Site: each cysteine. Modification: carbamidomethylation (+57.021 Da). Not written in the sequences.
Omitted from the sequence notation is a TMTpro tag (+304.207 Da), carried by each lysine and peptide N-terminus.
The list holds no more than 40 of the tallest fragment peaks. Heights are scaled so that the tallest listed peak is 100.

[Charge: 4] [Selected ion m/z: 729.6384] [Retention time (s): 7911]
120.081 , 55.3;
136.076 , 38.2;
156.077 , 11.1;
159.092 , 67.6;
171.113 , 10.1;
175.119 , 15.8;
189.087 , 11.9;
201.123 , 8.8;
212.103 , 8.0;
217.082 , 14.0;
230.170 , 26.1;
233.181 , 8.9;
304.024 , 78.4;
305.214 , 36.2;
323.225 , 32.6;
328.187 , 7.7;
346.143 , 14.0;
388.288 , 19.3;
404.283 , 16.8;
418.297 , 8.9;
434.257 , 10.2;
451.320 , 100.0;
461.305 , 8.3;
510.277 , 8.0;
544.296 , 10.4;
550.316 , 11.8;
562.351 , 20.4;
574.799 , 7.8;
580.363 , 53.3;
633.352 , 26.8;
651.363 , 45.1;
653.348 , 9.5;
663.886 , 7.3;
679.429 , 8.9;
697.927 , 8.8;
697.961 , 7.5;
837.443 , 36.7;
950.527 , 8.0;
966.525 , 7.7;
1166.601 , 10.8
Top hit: SGTTWLSEIVDMVLNDGNVEK
Posterior probability: 90%
Other candidates: n/a
Formula: C115[13C]14H209N27[15N]4O42S
Error: +0.1 ppm
Matched intensity: 54%
Bond coverage: 8 of 20
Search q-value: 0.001
Species: Rattus norvegicus
Peaks accounted for: imm W (159.092), SE-CO internal (189.087), LS internal (201.123), SE internal (217.082), cleaved tag (305.214), IVD internal (328.187), VDM internal (346.143), y1 (451.320), b3 (550.316), y2-H2O (562.351), y2 (580.363), b4-H2O (633.352), b4 (651.363), y3 (679.429), b5 (837.443), b6 (950.527), b8 (1166.601)

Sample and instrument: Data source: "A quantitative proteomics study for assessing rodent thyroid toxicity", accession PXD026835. The sample comes from Rattus norvegicus. Sample conditions: strain: Wistar (RjHan:WI), male; material: liver; fraction: 2. Proteins were subjected to digestion with trypsin. Precursors were fragmented using HCD; instrument: Q Exactive HF.